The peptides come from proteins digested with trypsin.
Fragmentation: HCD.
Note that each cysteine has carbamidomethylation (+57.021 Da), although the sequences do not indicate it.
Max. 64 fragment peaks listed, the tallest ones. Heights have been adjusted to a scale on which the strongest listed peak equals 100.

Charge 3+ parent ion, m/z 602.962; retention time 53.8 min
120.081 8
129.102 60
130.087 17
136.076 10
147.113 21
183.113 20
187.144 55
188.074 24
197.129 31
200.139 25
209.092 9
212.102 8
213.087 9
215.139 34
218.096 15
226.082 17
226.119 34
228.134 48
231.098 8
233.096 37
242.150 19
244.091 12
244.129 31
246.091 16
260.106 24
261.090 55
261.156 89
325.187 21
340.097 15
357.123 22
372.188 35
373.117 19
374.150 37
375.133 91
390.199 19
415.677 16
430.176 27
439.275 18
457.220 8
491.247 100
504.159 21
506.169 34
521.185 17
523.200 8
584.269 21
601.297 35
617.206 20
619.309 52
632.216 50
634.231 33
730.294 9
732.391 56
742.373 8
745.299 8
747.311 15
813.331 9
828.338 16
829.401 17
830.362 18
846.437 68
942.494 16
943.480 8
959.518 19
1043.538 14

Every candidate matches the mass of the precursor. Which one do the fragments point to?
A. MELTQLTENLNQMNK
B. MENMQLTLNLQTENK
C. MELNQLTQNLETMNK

MENMQLTLNLQTENK, option B. Compare the matched b and y ions: 3 for A, 13 for B and 3 for C.

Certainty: 0.99
What each peak is:
129.102  y1-H2O
130.087  y1-NH3
147.113  y1
187.144  internal LT-CO
197.129  internal LT-H2O
200.139  internal LN-CO
213.087  internal TE-H2O
215.139  internal LT
218.096  internal NM-CO
228.134  internal LN
231.098  internal TE
233.096  a2
242.150  internal QL
244.129  y2-NH3
246.091  internal NM
260.106  internal MQ
261.090  b2
261.156  y2
357.123  b3-H2O
372.188  y3-H2O
374.150  internal NMQ
375.133  b3
390.199  y3
491.247  y4
506.169  b4
601.297  y5-H2O
617.206  b5-NH3
619.309  y5
634.231  b5
730.294  b6-NH3
732.391  y6
747.311  b6
829.401  y7-NH3
830.362  b7-H2O
846.437  y7
942.494  y8-NH3
959.518  y8
1043.538  y9-NH3